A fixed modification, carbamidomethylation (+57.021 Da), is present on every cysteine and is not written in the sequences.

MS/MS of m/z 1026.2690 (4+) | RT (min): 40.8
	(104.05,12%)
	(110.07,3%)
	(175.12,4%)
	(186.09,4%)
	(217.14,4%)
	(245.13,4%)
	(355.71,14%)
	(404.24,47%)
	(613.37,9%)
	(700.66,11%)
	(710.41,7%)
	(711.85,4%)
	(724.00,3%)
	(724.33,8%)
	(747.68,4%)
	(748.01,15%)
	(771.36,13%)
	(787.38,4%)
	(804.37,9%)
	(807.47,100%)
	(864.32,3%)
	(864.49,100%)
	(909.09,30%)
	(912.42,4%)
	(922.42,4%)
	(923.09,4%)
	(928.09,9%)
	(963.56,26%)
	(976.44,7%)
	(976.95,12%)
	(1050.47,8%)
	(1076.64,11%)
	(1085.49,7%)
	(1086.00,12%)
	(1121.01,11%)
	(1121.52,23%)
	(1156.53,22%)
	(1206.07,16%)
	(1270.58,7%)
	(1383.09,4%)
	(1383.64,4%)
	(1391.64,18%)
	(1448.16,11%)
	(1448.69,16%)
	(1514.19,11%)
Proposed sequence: HNVDAIHPGYGFLSENAEFAAAVENAGLMLVGPPPEVIR (fairly confident)
Elemental formula: C185H281N49O55S; Calculated monoisotopic mass: 4101.0418 Da; Intensity explained: 83%; From protein: pyruvate carboxylase (BN1205_032410, V4YQK1); Taxon: Toxoplasma gondii; Residues the ladder does not order: H1-H7, P8-E18, F19-A20, N25-A26, P35-I38
Fragment matches:
	(104.05,12%) [imm M]
	(110.07,3%) [imm H]
	(175.12,4%) [y1+]
	(186.09,4%) [int(NA)]
	(217.14,4%) [int(LM-CO)]
	(245.13,4%) [int(LM)]
	(355.71,14%) [y6++]
	(404.24,47%) [y7++]
	(613.37,9%) [y5+]
	(700.66,11%) [unknown]
	(710.41,7%) [y6+]
	(711.85,4%) [unknown]
	(724.00,3%) [b20+++]
	(724.33,8%) [b20+++ isotope]
	(747.68,4%) [b21+++]
	(748.01,15%) [unknown]
	(771.36,13%) [b22+++]
	(787.38,4%) [b7+]
	(804.37,9%) [b23+++]
	(807.47,100%) [y7+]
	(864.32,3%) [unknown]
	(864.49,100%) [y8+]
	(909.09,30%) [b26+++]
	(912.42,4%) [unknown]
	(922.42,4%) [unknown]
	(923.09,4%) [unknown]
	(928.09,9%) [b27+++]
	(963.56,26%) [y9+]
	(976.44,7%) [b18++]
	(976.95,12%) [b18++ isotope]
	(1050.47,8%) [unknown]
	(1076.64,11%) [y10+]
	(1085.49,7%) [b20++]
	(1086.00,12%) [b20++ isotope]
	(1121.01,11%) [b21++]
	(1121.52,23%) [unknown]
	(1156.53,22%) [b22++]
	(1206.07,16%) [b23++]
	(1270.58,7%) [b24++]
	(1383.09,4%) [unknown]
	(1383.64,4%) [unknown]
	(1391.64,18%) [b27++]
	(1448.16,11%) [b28++]
	(1448.69,16%) [unknown]
	(1514.19,11%) [unknown]

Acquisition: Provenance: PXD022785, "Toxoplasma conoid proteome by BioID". The biological material was derived from Toxoplasma gondii RH. The study sought to identify conoid-associated proteins in Toxoplasma gondii tachyzoites by proximity biotinylation (BioID). Three apical bait proteins (SAS6L, RNG2, MORN3) were fused to the biotin ligase BirA*, and streptavidin-enriched proteins were compared with those from the untagged parental line by label-free spectral counting. The digesting enzyme was trypsin. Measurements were performed with Q Exactive as the instrument.